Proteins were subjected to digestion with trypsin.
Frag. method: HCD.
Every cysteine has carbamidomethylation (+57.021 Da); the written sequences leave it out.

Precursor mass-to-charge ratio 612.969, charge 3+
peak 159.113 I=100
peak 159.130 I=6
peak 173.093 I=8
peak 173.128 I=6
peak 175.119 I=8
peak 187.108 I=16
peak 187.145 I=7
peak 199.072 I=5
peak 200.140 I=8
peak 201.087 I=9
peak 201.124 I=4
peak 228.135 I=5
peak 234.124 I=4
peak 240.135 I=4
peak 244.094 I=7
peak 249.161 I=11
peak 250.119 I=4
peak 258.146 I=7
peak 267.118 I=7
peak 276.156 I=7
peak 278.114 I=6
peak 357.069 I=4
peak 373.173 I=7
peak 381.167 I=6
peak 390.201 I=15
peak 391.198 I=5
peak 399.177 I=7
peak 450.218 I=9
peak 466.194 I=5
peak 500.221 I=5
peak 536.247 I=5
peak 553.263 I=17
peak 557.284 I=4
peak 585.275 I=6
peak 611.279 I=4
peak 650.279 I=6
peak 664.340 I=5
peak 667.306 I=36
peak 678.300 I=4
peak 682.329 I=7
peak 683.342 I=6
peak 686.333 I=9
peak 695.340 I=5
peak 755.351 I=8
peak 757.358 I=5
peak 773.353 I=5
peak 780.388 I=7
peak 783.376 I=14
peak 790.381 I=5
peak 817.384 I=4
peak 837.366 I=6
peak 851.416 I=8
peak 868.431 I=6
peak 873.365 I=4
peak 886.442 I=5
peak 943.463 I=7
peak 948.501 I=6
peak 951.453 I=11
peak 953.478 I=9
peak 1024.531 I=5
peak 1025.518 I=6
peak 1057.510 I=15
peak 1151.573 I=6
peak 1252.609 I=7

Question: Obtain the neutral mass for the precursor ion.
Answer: By the relation M = (m/z − 1.00728) × 3, M is 1835.885 Da.

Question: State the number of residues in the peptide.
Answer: Number of residues: 16.

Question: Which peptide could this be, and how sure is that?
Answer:
- SVNFHTSLGNINYNEK (99%)

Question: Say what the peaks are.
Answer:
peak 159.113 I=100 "a2"
peak 159.130 I=6 "n/a"
peak 173.093 I=8 "n/a"
peak 173.128 I=6 "internal SL-CO"
peak 175.119 I=8 "n/a"
peak 187.108 I=16 "b2"
peak 187.145 I=7 "n/a"
peak 199.072 I=5 "n/a"
peak 200.140 I=8 "internal NI-CO"
peak 201.087 I=9 "n/a"
peak 201.124 I=4 "internal SL"
peak 228.135 I=5 "internal NI"
peak 234.124 I=4 "n/a"
peak 240.135 I=4 "n/a"
peak 244.094 I=7 "internal NE"
peak 249.161 I=11 "n/a"
peak 250.119 I=4 "internal NY-CO"
peak 258.146 I=7 "y2-H2O"
peak 267.118 I=7 "n/a"
peak 276.156 I=7 "y2"
peak 278.114 I=6 "internal NY"
peak 357.069 I=4 "n/a"
peak 373.173 I=7 "y3-NH3"
peak 381.167 I=6 "n/a"
peak 390.201 I=15 "y3"
peak 391.198 I=5 "internal INY"
peak 399.177 I=7 "internal NFH"
peak 450.218 I=9 "n/a"
peak 466.194 I=5 "n/a"
peak 500.221 I=5 "internal NFHT"
peak 536.247 I=5 "n/a"
peak 553.263 I=17 "y4"
peak 557.284 I=4 "a5"
peak 585.275 I=6 "b5"
peak 611.279 I=4 "n/a"
peak 650.279 I=6 "y5-NH3"
peak 664.340 I=5 "n/a"
peak 667.306 I=36 "y5"
peak 678.300 I=4 "n/a"
peak 682.329 I=7 "n/a"
peak 683.342 I=6 "n/a"
peak 686.333 I=9 "b6"
peak 695.340 I=5 "y12^2"
peak 755.351 I=8 "b7-H2O"
peak 757.358 I=5 "n/a"
peak 773.353 I=5 "b7"
peak 780.388 I=7 "y6"
peak 783.376 I=14 "n/a"
peak 790.381 I=5 "n/a"
peak 817.384 I=4 "y14-NH3^2"
peak 837.366 I=6 "n/a"
peak 851.416 I=8 "n/a"
peak 868.431 I=6 "b8-H2O"
peak 873.365 I=4 "n/a"
peak 886.442 I=5 "b8"
peak 943.463 I=7 "b9"
peak 948.501 I=6 "n/a"
peak 951.453 I=11 "y8"
peak 953.478 I=9 "n/a"
peak 1024.531 I=5 "n/a"
peak 1025.518 I=6 "n/a"
peak 1057.510 I=15 "b10"
peak 1151.573 I=6 "y10"
peak 1252.609 I=7 "y11"